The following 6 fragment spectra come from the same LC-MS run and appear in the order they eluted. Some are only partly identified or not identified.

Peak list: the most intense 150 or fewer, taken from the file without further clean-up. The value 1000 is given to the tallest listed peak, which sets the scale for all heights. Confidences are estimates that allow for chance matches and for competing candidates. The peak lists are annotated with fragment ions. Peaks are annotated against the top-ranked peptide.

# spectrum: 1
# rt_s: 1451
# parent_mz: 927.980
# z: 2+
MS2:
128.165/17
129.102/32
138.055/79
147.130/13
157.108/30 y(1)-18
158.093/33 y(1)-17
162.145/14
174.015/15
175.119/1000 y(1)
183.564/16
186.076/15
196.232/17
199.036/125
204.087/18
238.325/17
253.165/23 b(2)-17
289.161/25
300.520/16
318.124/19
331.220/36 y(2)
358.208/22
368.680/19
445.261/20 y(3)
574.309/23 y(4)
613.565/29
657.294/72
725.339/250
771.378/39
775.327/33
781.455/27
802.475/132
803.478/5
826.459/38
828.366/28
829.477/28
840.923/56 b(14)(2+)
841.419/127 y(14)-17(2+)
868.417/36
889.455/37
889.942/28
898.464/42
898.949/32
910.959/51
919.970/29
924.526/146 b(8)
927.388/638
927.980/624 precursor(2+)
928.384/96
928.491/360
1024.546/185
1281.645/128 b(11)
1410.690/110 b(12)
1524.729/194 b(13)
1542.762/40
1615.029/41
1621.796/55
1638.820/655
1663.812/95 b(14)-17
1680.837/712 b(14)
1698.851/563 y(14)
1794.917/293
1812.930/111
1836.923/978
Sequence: RLQQIGVENNEENRR 90%
Calculated mass: 1853.9456 Da; Intensity explained: 45%; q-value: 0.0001; Protein's organism: Schistosoma mansoni

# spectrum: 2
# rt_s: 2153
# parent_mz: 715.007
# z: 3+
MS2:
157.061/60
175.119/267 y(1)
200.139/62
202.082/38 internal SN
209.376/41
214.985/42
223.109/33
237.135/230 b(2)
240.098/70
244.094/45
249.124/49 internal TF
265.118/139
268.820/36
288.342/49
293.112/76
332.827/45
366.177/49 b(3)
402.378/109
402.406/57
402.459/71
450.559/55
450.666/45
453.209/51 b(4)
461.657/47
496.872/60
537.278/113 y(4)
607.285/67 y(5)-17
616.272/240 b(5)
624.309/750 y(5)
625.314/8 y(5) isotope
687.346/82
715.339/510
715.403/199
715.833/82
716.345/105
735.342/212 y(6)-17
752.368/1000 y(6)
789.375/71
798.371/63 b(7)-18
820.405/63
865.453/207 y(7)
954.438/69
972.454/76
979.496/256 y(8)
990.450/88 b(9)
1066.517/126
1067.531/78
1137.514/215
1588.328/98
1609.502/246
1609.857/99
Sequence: VHESYVTSSSSNLQSNTFR 99%
Calculated mass: 2141.9978 Da; Intensity explained: 53%; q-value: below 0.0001

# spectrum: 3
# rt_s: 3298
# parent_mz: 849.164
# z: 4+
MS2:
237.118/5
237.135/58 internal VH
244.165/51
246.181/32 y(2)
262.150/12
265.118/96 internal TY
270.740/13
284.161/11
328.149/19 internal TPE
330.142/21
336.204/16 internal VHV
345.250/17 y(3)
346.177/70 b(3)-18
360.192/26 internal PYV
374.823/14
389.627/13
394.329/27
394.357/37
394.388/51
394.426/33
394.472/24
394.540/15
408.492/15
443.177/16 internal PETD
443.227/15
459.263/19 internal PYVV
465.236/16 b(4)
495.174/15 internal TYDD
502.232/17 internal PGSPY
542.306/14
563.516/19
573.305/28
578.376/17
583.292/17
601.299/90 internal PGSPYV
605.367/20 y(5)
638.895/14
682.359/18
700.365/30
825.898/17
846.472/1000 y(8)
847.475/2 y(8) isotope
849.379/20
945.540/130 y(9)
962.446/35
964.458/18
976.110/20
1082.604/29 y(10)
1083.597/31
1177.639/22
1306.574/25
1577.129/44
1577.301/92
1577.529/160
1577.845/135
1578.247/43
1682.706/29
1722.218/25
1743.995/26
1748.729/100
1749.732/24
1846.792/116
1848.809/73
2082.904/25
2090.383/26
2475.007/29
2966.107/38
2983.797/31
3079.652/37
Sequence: VTYTPETDGPC[+57.0215]RIEVTYDDVHVPGSPYVVK 60% / something else 40%

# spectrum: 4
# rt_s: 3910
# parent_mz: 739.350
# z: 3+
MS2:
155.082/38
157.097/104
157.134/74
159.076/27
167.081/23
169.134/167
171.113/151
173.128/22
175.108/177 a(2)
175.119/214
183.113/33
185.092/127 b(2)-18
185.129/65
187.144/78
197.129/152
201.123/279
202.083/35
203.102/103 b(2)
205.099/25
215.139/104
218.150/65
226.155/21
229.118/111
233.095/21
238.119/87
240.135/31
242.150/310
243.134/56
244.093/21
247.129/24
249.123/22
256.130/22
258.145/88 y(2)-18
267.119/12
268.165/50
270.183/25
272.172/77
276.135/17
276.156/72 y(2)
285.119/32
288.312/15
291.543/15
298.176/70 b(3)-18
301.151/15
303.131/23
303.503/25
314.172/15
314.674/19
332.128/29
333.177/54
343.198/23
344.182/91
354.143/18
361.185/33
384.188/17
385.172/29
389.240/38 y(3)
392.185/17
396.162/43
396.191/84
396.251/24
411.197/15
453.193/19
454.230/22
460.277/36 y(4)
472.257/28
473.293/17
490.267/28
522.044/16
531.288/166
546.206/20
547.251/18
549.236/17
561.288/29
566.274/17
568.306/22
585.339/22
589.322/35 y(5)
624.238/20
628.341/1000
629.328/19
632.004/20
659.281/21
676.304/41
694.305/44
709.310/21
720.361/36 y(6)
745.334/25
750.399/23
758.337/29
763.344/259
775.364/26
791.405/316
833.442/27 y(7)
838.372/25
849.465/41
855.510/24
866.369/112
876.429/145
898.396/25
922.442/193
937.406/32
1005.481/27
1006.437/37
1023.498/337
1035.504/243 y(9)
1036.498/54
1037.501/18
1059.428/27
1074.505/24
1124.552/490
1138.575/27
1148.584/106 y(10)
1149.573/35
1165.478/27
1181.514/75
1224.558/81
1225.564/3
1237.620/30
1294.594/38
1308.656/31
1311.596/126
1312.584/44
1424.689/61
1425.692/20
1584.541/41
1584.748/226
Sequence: TTLEENENHISDIMEALEK 90%
Calculated mass: 2215.0314 Da; Intensity explained: 13%; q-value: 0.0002
Likely co-fragmented peptide: DLYSNTVLSGGSTMYPGIADR (3+), giving 175.119 y(1), 229.118 b(2), 361.185 y(3), 392.185 b(3), 531.288 y(5), 628.341 y(6), 694.305 b(6), 791.405 y(7), 922.442 y(8), 1023.498 y(9), 1311.596 y(13), 1424.689 y(14)

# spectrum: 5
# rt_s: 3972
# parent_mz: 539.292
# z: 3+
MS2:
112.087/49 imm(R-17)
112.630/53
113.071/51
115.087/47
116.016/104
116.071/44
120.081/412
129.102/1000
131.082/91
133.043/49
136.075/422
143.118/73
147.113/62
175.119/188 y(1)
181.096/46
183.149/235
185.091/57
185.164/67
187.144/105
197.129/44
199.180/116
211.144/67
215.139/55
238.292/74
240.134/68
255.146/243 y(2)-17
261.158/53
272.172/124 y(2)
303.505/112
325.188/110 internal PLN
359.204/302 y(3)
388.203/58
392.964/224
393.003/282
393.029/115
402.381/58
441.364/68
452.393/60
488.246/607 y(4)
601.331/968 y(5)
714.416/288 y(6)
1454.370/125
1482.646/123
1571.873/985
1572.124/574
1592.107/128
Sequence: MPLNTMTLIIESPR 90%
Calculated mass: 1614.8473 Da; Intensity explained: 31%; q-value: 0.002; Protein's organism: Schistosoma mansoni

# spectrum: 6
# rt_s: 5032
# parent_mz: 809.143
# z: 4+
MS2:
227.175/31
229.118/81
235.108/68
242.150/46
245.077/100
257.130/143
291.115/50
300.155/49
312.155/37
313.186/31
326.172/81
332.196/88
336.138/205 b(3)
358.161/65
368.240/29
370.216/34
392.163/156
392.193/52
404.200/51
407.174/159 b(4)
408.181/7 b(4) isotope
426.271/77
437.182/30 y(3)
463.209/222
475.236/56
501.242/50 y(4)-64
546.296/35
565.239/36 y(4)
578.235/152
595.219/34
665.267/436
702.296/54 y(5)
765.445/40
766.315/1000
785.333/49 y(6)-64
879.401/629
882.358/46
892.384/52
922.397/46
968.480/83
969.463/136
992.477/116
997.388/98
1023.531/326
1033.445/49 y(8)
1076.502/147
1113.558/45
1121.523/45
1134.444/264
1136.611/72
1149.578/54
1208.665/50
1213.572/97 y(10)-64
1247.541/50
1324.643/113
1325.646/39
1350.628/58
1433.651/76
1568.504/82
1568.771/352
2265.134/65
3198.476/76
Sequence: GMFALLPLDTFSHGILENPFALM[+15.9949]HQM[+15.9949]DR 60% / something else 40%
Likely co-fragmented peptide: KPVTPLEEEIAQAIIDLQIHDDWSDTMK (4+), giving 426.271 b(4), 765.445 b(7), 997.388 y(8), 1023.531 b(9), 1134.444 y(9), 1136.611 b(10), 1247.541 y(10)

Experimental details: Species: Schistosoma mansoni. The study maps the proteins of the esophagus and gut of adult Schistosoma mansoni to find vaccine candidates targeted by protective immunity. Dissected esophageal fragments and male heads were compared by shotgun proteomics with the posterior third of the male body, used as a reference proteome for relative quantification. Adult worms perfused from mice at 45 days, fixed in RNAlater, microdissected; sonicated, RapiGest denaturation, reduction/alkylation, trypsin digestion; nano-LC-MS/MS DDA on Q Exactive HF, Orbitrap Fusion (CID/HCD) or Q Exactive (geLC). Experimental condition: material: esophageal fragment; time: adult, 45 days after mouse infection. enzyme=trypsin.